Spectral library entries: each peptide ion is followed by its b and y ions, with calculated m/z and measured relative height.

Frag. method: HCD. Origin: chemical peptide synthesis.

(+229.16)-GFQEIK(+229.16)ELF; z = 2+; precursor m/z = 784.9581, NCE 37
166.086 / 10 [y1]
287.192 / 250 [b1]
434.260 / 200 [b2]
562.319 / 190 [b3]
581.355 / 360 [b6++]
645.877 / 1000 [b7++]
691.361 / 430 [b4]
702.419 / 440 [b8++]
765.471 / 220 [y4]
804.445 / 210 [b5]
878.555 / 110 [y5]
1007.597 / 100 [y6]
1135.656 / 90 [y7]
1282.724 / 20 [y8]

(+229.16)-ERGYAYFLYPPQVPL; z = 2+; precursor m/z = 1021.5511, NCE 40
229.155 / 1000 [y2]
328.223 / 50 [y3]
359.213 / 100 [b1]
515.314 / 120 [b2]
553.334 / 10 [y5]
558.787 / 580 [b7++]
572.335 / 30 [b3]
615.329 / 350 [b8++]
650.387 / 110 [y6]
696.861 / 100 [b9++]
735.399 / 30 [b4]
745.388 / 20 [b10++]
806.436 / 60 [b5]
969.499 / 170 [b6]
1116.568 / 230 [b7]
1229.652 / 190 [b8]
1392.715 / 90 [b9]

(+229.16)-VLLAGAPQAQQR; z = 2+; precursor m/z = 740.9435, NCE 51
175.119 / 420 [y1]
303.178 / 70 [y2]
329.239 / 1000 [b1]
431.236 / 40 [y3]
442.323 / 640 [b2]
502.273 / 50 [y4]
555.407 / 380 [b3]
626.444 / 230 [b4]
683.465 / 400 [b5]
727.385 / 60 [y6]
754.502 / 110 [b6]
798.422 / 10 [y7]
855.443 / 30 [y8]
926.480 / 20 [y9]
1039.564 / 20 [y10]

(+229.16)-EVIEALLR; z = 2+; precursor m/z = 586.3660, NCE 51
175.119 / 990 [y1]
288.203 / 120 [y2]
359.213 / 890 [b1]
401.287 / 50 [y3]
458.281 / 960 [b2]
472.324 / 240 [y4]
571.365 / 630 [b3]
601.367 / 50 [y5]
700.408 / 1000 [b4]
714.451 / 50 [y6]
771.445 / 250 [b5]
813.519 / 70 [y7]